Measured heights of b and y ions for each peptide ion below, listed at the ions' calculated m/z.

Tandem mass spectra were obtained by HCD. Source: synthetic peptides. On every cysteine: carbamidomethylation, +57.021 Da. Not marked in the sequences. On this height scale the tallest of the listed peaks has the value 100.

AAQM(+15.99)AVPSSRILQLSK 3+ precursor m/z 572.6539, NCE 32
143.081	10	b2
147.113	6	y1
234.145	9	y2
271.140	9	b3
347.229	3	y3
418.175	5	b4
475.287	1	y4
489.213	3	b5
516.314	3	y9++
564.840	100	y10++
588.281	1	b6
614.375	18	y11++
649.893	30	y12++
723.411	33	y13++
787.440	7	y14++
822.959	2	y15++
1031.621	2	y9
1128.674	19	y10

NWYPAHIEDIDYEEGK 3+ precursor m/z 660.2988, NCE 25
147.113	1	y1
204.134	5	y2
301.130	26	b2
333.177	3	y3
462.219	2	y4
464.193	10	b3
625.283	5	y5
674.307	9	y11++
709.825	3	y12++
740.310	6	y6
758.352	72	y13++
839.883	100	y14++
853.394	6	y7
932.923	3	y15++
968.421	3	y8
1097.463	5	y9
1210.547	3	y10
1347.606	1	y11

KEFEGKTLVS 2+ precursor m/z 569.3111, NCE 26
106.050	3	y1
205.118	21	y2
258.145	10	b2
405.213	13	b3
419.250	2	y4
467.256	24	b8++
516.790	100	b9++
534.256	28	b4
591.277	8	b5
604.366	14	y6
719.372	18	b6
733.409	8	y7
820.420	8	b7
880.477	39	y8
933.504	27	b8
1009.520	34	y9
1032.572	5	b9

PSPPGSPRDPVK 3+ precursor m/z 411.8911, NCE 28
147.113	17	y1
185.092	28	b2
246.181	3	y2
343.234	33	y3
428.238	2	y8++
446.220	6	b9++
476.764	47	y9++
494.746	1	b10++
525.291	100	y10++
544.280	1	b11++
568.807	17	y11++
711.415	3	y6
798.447	1	y7
855.468	5	y8
952.521	25	y9

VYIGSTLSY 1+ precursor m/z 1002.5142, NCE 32
182.081	6	y1
263.139	100	b2
269.113	26	y2
376.223	23	b3
382.197	6	y3
433.245	28	b4
483.245	2	y4
520.277	4	b5
621.324	8	b6
627.298	2	y6
734.408	1	b7
740.383	4	y7

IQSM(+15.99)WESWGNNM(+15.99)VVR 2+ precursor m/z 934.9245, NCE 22
175.119	31	y1
242.150	33	b2
274.187	15	y2
329.182	10	b3
373.256	12	y3
476.217	17	b4
520.291	7	y4
634.334	17	y5
662.297	19	b5
697.320	4	y11++
748.377	15	y6
770.837	7	y12++
791.339	39	b6
805.398	100	y7
814.353	93	y13++
878.371	30	b7
991.478	42	y8
1064.451	29	b8
1078.510	68	y9
1121.472	6	b9
1207.552	31	y10
1235.515	6	b10
1349.558	1	b11
1393.632	20	y11
1496.593	1	b12
1540.667	2	y12
1627.699	14	y13
1694.730	5	b14

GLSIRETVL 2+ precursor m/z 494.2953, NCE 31
132.102	57	y1
171.113	29	b2
231.170	10	y2
258.145	4	b3
527.330	4	b5
617.362	14	y5
656.373	7	b6
730.446	15	y6
757.420	44	b7
817.478	100	y7
856.489	45	b8